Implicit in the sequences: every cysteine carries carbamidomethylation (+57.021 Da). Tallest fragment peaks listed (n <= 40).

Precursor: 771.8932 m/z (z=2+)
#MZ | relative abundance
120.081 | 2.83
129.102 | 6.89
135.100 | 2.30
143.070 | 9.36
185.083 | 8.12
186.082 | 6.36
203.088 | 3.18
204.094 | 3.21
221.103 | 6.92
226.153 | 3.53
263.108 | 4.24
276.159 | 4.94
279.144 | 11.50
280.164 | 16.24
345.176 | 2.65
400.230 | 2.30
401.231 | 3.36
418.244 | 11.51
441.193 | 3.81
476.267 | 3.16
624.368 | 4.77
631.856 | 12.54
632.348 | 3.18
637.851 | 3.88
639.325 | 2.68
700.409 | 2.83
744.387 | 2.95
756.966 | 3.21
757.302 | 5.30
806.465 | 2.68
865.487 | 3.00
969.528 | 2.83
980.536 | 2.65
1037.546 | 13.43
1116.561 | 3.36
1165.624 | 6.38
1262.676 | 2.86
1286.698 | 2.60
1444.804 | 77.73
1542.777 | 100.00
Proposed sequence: S(+79.97)LPKGDLLYTVEK
Reliability: 99%
Modified residues: phosphorylation on S1
Precursor mass error: -1.5 ppm
Intensity explained: 48%
Backbone bonds with an ion: 8 of 12
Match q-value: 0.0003
Measured neutral mass: 1541.772 Da
Order not fixed by the main ion series: S1-L2, T10-V11, E12-K13
Peak identities:
ion	m/z
y1-18	129.102
y2	276.159
b3-98	280.164
y4	476.267
y11^2+	631.856
y5	639.325
b8-98	806.465
y7	865.487
b9-98	969.528
y8	980.536
y9	1037.546
y10	1165.624
y11	1262.676
p	1542.777

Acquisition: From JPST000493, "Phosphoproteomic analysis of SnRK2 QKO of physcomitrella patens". Sample conditions: organism: Physcomitrella patens. The proteins had been digested by trypsin. Recorded on TripleTOF 5600.